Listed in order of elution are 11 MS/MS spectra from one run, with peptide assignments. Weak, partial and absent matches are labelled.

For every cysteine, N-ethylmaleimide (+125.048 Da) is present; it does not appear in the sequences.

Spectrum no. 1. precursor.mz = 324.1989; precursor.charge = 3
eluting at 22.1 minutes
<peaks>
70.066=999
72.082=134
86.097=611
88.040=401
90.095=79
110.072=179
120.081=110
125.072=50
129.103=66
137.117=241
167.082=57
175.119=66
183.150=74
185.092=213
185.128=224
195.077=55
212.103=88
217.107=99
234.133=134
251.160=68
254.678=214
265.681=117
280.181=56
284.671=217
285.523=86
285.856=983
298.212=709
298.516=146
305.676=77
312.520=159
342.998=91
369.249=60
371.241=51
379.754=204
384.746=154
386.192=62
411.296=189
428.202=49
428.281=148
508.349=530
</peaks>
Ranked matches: {"DPNK(+8.01)PIIR(+10.01)": 0.99}
Mods: a heavy SILAC label on K4 and a heavy SILAC label on R8 | Share of listed intensity explained: 69% | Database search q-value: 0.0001 | Protein's organism: Drosophila melanogaster | Order not fixed by the main ion series: N3-K4
Explained peaks:
<peaks>
70.066=999 "P immonium"
72.082=134 "unknown"
86.097=611 "L/I immonium"
88.040=401 "a1"
90.095=79 "unknown"
110.072=179 "unknown"
120.081=110 "unknown"
125.072=50 "unknown"
129.103=66 "unknown"
137.117=241 "unknown"
167.082=57 "unknown"
175.119=66 "unknown"
183.150=74 "unknown"
185.092=213 "a2"
185.128=224 "y1"
195.077=55 "b2-H2O"
212.103=88 "PN internal"
217.107=99 "unknown"
234.133=134 "unknown"
251.160=68 "NK(+8.01) internal"
254.678=214 "y4++"
265.681=117 "unknown"
280.181=56 "unknown"
284.671=217 "unknown"
285.523=86 "unknown"
285.856=983 "y7+++"
298.212=709 "y2"
298.516=146 "unknown"
305.676=77 "unknown"
312.520=159 "unknown"
342.998=91 "unknown"
369.249=60 "unknown"
371.241=51 "y6-NH3++"
379.754=204 "y6++"
384.746=154 "unknown"
386.192=62 "unknown"
411.296=189 "y3"
428.202=49 "unknown"
428.281=148 "y7++"
508.349=530 "y4"
</peaks>

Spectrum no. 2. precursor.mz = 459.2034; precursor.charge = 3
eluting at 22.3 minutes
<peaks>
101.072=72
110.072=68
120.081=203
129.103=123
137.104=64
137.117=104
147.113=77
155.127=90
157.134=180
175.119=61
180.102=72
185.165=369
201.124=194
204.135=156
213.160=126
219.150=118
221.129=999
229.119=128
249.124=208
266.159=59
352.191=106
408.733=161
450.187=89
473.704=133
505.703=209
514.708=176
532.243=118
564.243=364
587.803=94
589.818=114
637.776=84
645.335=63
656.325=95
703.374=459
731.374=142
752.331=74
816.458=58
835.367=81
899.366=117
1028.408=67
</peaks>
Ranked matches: {"TFVEM(+15.99)DSHEEK(+8.01)": 0.99}
Mods: oxidation on M5 and a heavy SILAC label on K11 | Share of listed intensity explained: 55% | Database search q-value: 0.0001 | Order not fixed by the main ion series: D6-E10
Explained peaks:
<peaks>
101.072=72 "unknown"
110.072=68 "H immonium"
120.081=203 "F immonium"
129.103=123 "unknown"
137.104=64 "unknown"
137.117=104 "y1-H2O"
147.113=77 "unknown"
155.127=90 "y1"
157.134=180 "unknown"
175.119=61 "unknown"
180.102=72 "unknown"
185.165=369 "unknown"
201.124=194 "VE-CO internal"
204.135=156 "unknown"
213.160=126 "unknown"
219.150=118 "unknown"
221.129=999 "a2"
229.119=128 "VE internal"
249.124=208 "b2"
266.159=59 "y2-H2O"
352.191=106 "unknown"
408.733=161 "unknown"
450.187=89 "y7++"
473.704=133 "unknown"
505.703=209 "y8-H2O++"
514.708=176 "y8++"
532.243=118 "y9-CH4SO++"
564.243=364 "y9++"
587.803=94 "unknown"
589.818=114 "unknown"
637.776=84 "y10++"
645.335=63 "unknown"
656.325=95 "unknown"
703.374=459 "unknown"
731.374=142 "unknown"
752.331=74 "y6"
816.458=58 "unknown"
835.367=81 "y7-CH4SO"
899.366=117 "y7"
1028.408=67 "y8"
</peaks>

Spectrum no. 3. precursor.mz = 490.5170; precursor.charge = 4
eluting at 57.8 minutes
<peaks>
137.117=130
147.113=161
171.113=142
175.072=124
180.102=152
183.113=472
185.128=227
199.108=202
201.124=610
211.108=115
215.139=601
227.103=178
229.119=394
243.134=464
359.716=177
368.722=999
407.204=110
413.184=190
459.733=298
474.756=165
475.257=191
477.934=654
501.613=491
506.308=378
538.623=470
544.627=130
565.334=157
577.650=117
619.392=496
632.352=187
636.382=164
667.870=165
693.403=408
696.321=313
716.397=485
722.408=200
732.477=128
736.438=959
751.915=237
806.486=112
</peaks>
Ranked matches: {"EVVEAPAHEQHLIALHR(+10.01)": 0.99}
Mods: a heavy SILAC label on R17 | Share of listed intensity explained: 39% | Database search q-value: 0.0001 | Protein's organism: Drosophila melanogaster | Order not fixed by the main ion series: E1-V2, H8-H11, A14-H16
Explained peaks:
<peaks>
137.117=130 "unknown"
147.113=161 "unknown"
171.113=142 "unknown"
175.072=124 "unknown"
180.102=152 "unknown"
183.113=472 "unknown"
185.128=227 "y1"
199.108=202 "unknown"
201.124=610 "a2"
211.108=115 "b2-H2O"
215.139=601 "unknown"
227.103=178 "unknown"
229.119=394 "b2"
243.134=464 "unknown"
359.716=177 "unknown"
368.722=999 "unknown"
407.204=110 "unknown"
413.184=190 "unknown"
459.733=298 "unknown"
474.756=165 "unknown"
475.257=191 "unknown"
477.934=654 "y12+++"
501.613=491 "y13+++"
506.308=378 "y4"
538.623=470 "unknown"
544.627=130 "y14+++"
565.334=157 "unknown"
577.650=117 "y15+++"
619.392=496 "y5"
632.352=187 "y10++"
636.382=164 "unknown"
667.870=165 "y11++"
693.403=408 "unknown"
696.321=313 "unknown"
716.397=485 "y12++"
722.408=200 "unknown"
732.477=128 "y6"
736.438=959 "unknown"
751.915=237 "y13++"
806.486=112 "unknown"
</peaks>

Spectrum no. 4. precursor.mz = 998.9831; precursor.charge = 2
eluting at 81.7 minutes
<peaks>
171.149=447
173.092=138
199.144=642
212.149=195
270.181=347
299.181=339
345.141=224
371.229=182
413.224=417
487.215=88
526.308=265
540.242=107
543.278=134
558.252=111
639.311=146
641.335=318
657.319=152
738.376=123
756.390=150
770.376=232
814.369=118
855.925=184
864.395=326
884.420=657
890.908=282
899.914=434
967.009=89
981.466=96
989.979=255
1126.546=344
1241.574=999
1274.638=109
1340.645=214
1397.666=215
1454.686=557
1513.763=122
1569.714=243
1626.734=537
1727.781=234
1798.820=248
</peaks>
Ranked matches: {"VVATGDGGVDELNEDLNSGK(+8.01)": 0.99}
Mods: a heavy SILAC label on K20 | Share of listed intensity explained: 91% | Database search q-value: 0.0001 | Protein's organism: Drosophila melanogaster | Order not fixed by the main ion series: E11-L12, G19-K20
Explained peaks:
<peaks>
171.149=447 "a2"
173.092=138 "AT internal"
199.144=642 "b2"
212.149=195 "y2"
270.181=347 "b3"
299.181=339 "y3"
345.141=224 "ATGD internal"
371.229=182 "b4"
413.224=417 "y4"
487.215=88 "unknown"
526.308=265 "y5"
540.242=107 "unknown"
543.278=134 "b6"
558.252=111 "unknown"
639.311=146 "b8-H2O"
641.335=318 "y6"
657.319=152 "b8"
738.376=123 "b9-H2O"
756.390=150 "b9"
770.376=232 "y7"
814.369=118 "unknown"
855.925=184 "unknown"
864.395=326 "y17++"
884.420=657 "y8"
890.908=282 "y18-H2O++"
899.914=434 "y18++"
967.009=89 "unknown"
981.466=96 "unknown"
989.979=255 "p-H2O++"
1126.546=344 "y10"
1241.574=999 "y11"
1274.638=109 "unknown"
1340.645=214 "y12"
1397.666=215 "y13"
1454.686=557 "y14"
1513.763=122 "unknown"
1569.714=243 "y15"
1626.734=537 "y16"
1727.781=234 "y17"
1798.820=248 "y18"
</peaks>

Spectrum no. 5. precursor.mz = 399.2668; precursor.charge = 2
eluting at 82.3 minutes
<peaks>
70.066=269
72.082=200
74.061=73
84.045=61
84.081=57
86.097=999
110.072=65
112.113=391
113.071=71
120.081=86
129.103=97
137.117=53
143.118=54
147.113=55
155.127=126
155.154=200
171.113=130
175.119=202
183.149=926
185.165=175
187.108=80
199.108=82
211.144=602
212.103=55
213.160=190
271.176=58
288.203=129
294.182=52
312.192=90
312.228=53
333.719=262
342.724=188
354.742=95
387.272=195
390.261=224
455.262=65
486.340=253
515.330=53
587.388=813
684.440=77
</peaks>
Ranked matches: none found

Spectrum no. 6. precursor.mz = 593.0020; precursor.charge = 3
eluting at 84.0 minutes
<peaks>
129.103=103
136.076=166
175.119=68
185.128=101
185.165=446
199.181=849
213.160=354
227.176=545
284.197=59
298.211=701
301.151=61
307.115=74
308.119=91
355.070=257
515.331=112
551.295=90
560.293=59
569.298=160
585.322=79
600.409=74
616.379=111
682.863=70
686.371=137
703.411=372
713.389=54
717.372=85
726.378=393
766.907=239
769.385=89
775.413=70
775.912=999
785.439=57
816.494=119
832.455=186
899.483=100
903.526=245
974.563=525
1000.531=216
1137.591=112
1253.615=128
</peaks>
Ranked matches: {"LLVSNLHTNVTTADIR(+10.01)": 0.99}
Mods: a heavy SILAC label on R16 | Share of listed intensity explained: 68% | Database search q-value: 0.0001 | Order not fixed by the main ion series: N5-L6, T12-D14
Explained peaks:
<peaks>
129.103=103 "unknown"
136.076=166 "unknown"
175.119=68 "unknown"
185.128=101 "y1"
185.165=446 "LV-CO internal"
199.181=849 "a2"
213.160=354 "LV internal"
227.176=545 "b2"
284.197=59 "unknown"
298.211=701 "y2"
301.151=61 "VSN internal"
307.115=74 "unknown"
308.119=91 "unknown"
355.070=257 "unknown"
515.331=112 "unknown"
551.295=90 "unknown"
560.293=59 "y10-H2O++"
569.298=160 "y10++"
585.322=79 "y5"
600.409=74 "unknown"
616.379=111 "unknown"
682.863=70 "y12++"
686.371=137 "y6"
703.411=372 "unknown"
713.389=54 "unknown"
717.372=85 "y13-H2O++"
726.378=393 "y13++"
766.907=239 "y14-H2O++"
769.385=89 "unknown"
775.413=70 "unknown"
775.912=999 "y14++"
785.439=57 "y7"
816.494=119 "unknown"
832.455=186 "y15++"
899.483=100 "y8"
903.526=245 "unknown"
974.563=525 "unknown"
1000.531=216 "y9"
1137.591=112 "y10"
1253.615=128 "unknown"
</peaks>

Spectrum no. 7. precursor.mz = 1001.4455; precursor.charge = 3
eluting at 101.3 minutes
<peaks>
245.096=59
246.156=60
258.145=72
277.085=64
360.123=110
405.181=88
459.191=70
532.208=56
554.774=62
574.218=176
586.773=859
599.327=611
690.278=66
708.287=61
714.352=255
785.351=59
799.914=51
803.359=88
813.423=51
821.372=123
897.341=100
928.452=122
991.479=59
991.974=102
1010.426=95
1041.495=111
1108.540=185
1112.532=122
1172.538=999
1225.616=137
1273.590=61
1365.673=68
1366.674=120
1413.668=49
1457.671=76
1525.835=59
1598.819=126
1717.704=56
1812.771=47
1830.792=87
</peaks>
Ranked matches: {"METTASALSFM(+31.99)QSQGDIPM(+15.99)DVDPQQAR": 0.20, "M(+31.99)ETTASALSFMQSQGDIPM(+15.99)DVDPQQAR": 0.15}
Localization is not certain.
Explained peaks, assuming the first:
<peaks>
245.096=59 "PM(+15.99) internal"
246.156=60 "y2"
258.145=72 "unknown"
277.085=64 "unknown"
360.123=110 "PM(+15.99)D internal"
405.181=88 "unknown"
459.191=70 "PM(+15.99)DV internal"
532.208=56 "unknown"
554.774=62 "y10-CH4SO++"
574.218=176 "PM(+15.99)DVD internal"
586.773=859 "y10++"
599.327=611 "y5"
690.278=66 "unknown"
708.287=61 "unknown"
714.352=255 "y6"
785.351=59 "unknown"
799.914=51 "unknown"
803.359=88 "unknown"
813.423=51 "y7"
821.372=123 "unknown"
897.341=100 "unknown"
928.452=122 "y8"
991.479=59 "unknown"
991.974=102 "unknown"
1010.426=95 "unknown"
1041.495=111 "unknown"
1108.540=185 "y10-CH4SO"
1112.532=122 "unknown"
1172.538=999 "y10"
1225.616=137 "unknown"
1273.590=61 "unknown"
1365.673=68 "unknown"
1366.674=120 "unknown"
1413.668=49 "unknown"
1457.671=76 "y13"
1525.835=59 "unknown"
1598.819=126 "unknown"
1717.704=56 "b16"
1812.771=47 "b17-H2O"
1830.792=87 "b17"
</peaks>

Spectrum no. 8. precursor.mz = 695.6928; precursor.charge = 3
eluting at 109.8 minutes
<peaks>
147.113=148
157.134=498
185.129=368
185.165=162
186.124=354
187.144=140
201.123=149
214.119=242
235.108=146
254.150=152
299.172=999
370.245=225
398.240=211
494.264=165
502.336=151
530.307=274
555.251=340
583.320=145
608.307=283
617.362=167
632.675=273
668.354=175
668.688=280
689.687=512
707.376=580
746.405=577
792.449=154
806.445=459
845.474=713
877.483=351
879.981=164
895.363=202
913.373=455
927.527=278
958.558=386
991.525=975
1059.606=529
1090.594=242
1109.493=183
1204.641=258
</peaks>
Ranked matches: {"(+42.01)-M(+15.99)HEISAEGITLVEDINKK": 0.80}
Explained peaks:
<peaks>
147.113=148 "y1"
157.134=498 "unknown"
185.129=368 "unknown"
185.165=162 "unknown"
186.124=354 "unknown"
187.144=140 "unknown"
201.123=149 "IS internal"
214.119=242 "unknown"
235.108=146 "unknown"
254.150=152 "unknown"
299.172=999 "unknown"
370.245=225 "unknown"
398.240=211 "unknown"
494.264=165 "unknown"
502.336=151 "y4"
530.307=274 "y9++"
555.251=340 "b10-H2O++"
583.320=145 "unknown"
608.307=283 "unknown"
617.362=167 "y5"
632.675=273 "y17+++"
668.354=175 "unknown"
668.688=280 "unknown"
689.687=512 "p-H2O+++"
707.376=580 "unknown"
746.405=577 "y6"
792.449=154 "unknown"
806.445=459 "y15-H2O++"
845.474=713 "y7"
877.483=351 "unknown"
879.981=164 "y16++"
895.363=202 "b8-H2O"
913.373=455 "b8"
927.527=278 "unknown"
958.558=386 "y8"
991.525=975 "unknown"
1059.606=529 "y9"
1090.594=242 "unknown"
1109.493=183 "b10-H2O"
1204.641=258 "unknown"
</peaks>

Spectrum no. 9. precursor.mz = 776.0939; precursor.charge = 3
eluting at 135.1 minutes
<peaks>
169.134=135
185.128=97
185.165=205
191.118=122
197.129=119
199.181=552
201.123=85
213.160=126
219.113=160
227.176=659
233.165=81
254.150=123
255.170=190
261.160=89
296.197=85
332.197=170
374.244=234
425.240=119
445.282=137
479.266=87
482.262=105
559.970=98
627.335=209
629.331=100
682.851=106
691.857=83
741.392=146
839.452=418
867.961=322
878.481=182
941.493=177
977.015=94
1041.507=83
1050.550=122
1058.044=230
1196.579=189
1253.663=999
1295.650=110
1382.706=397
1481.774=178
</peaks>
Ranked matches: {"ILFAFGPVVEPYTTEHTVVAK(+8.01)": 0.90}
Mods: a heavy SILAC label on K21 | Share of listed intensity explained: 78% | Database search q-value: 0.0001 | Protein's organism: Drosophila melanogaster | Order not fixed by the main ion series: P7-V8, P11-K21
Explained peaks:
<peaks>
169.134=135 "PV-CO internal"
185.128=97 "unknown"
185.165=205 "unknown"
191.118=122 "FA-CO internal"
197.129=119 "PV internal"
199.181=552 "a2"
201.123=85 "TV internal"
213.160=126 "unknown"
219.113=160 "FA internal"
227.176=659 "b2"
233.165=81 "LF-CO internal"
254.150=123 "GPV internal"
255.170=190 "unknown"
261.160=89 "LF internal"
296.197=85 "PVV internal"
332.197=170 "LFA internal"
374.244=234 "b3"
425.240=119 "PVVE internal"
445.282=137 "b4"
479.266=87 "LFAF internal"
482.262=105 "unknown"
559.970=98 "unknown"
627.335=209 "y11++"
629.331=100 "unknown"
682.851=106 "y12-H2O++"
691.857=83 "y12++"
741.392=146 "y13++"
839.452=418 "y15++"
867.961=322 "y16++"
878.481=182 "unknown"
941.493=177 "y17++"
977.015=94 "y18++"
1041.507=83 "unknown"
1050.550=122 "y19++"
1058.044=230 "unknown"
1196.579=189 "unknown"
1253.663=999 "y11"
1295.650=110 "unknown"
1382.706=397 "y12"
1481.774=178 "y13"
</peaks>

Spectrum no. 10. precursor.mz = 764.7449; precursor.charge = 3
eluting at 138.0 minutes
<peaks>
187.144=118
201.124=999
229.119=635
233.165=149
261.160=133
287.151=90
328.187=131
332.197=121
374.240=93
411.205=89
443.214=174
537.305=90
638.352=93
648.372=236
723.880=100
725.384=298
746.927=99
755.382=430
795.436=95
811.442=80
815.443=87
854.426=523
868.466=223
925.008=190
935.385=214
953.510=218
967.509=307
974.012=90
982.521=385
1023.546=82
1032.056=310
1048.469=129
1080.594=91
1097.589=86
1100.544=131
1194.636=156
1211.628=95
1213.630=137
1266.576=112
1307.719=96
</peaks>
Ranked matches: {"DIVDLNEGKINLLESTYNLK selected as M+1": 0.99}
Mods: none | Share of listed intensity explained: 67% | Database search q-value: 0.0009 | Order not fixed by the main ion series: D1-I2, G8-K9, N18-K20
Explained peaks:
<peaks>
187.144=118 "unknown"
201.124=999 "a2"
229.119=635 "b2"
233.165=149 "unknown"
261.160=133 "unknown"
287.151=90 "unknown"
328.187=131 "b3"
332.197=121 "unknown"
374.240=93 "y3"
411.205=89 "unknown"
443.214=174 "b4"
537.305=90 "y4"
638.352=93 "y5"
648.372=236 "unknown"
723.880=100 "unknown"
725.384=298 "y6"
746.927=99 "y13++"
755.382=430 "unknown"
795.436=95 "unknown"
811.442=80 "y14++"
815.443=87 "unknown"
854.426=523 "y7"
868.466=223 "y15++"
925.008=190 "y16++"
935.385=214 "unknown"
953.510=218 "unknown"
967.509=307 "y8"
974.012=90 "y17-NH3++"
982.521=385 "y17++"
1023.546=82 "y18-NH3++"
1032.056=310 "y18++"
1048.469=129 "unknown"
1080.594=91 "y9"
1097.589=86 "b10"
1100.544=131 "unknown"
1194.636=156 "y10"
1211.628=95 "b11"
1213.630=137 "unknown"
1266.576=112 "unknown"
1307.719=96 "y11"
</peaks>

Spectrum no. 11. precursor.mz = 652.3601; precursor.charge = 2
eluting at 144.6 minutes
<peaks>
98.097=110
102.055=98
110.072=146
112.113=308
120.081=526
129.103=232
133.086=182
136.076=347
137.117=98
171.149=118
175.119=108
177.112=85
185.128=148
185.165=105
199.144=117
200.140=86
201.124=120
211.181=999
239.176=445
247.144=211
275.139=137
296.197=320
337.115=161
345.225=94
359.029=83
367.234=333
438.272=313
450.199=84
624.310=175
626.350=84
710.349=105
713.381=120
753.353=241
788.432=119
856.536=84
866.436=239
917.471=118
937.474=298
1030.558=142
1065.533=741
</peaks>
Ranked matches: {"(+26.02)-VLGAALESFSAGR": 0.75}
Explained peaks:
<peaks>
98.097=110 "a1"
102.055=98 "E immonium"
110.072=146 "unknown"
112.113=308 "unknown"
120.081=526 "F immonium"
129.103=232 "unknown"
133.086=182 "unknown"
136.076=347 "unknown"
137.117=98 "unknown"
171.149=118 "unknown"
175.119=108 "y1"
177.112=85 "unknown"
185.128=148 "AL internal"
185.165=105 "unknown"
199.144=117 "unknown"
200.140=86 "unknown"
201.124=120 "unknown"
211.181=999 "a2"
239.176=445 "b2"
247.144=211 "unknown"
275.139=137 "unknown"
296.197=320 "b3"
337.115=161 "unknown"
345.225=94 "unknown"
359.029=83 "unknown"
367.234=333 "b4"
438.272=313 "b5"
450.199=84 "unknown"
624.310=175 "y6"
626.350=84 "unknown"
710.349=105 "unknown"
713.381=120 "unknown"
753.353=241 "y7"
788.432=119 "unknown"
856.536=84 "unknown"
866.436=239 "y8"
917.471=118 "unknown"
937.474=298 "y9"
1030.558=142 "unknown"
1065.533=741 "y11"
</peaks>

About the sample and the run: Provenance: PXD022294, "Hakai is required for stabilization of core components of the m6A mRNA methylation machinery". The sample was obtained from Drosophila melanogaster. The sample: strain: S2R+; material: cells; silac mix: Hakai knockdown (heavy) vs lacZ control knockdown (light), forward. For digestion, trypsin was used. For these measurements the instrument was Q Exactive Plus and fragmentation was done by HCD.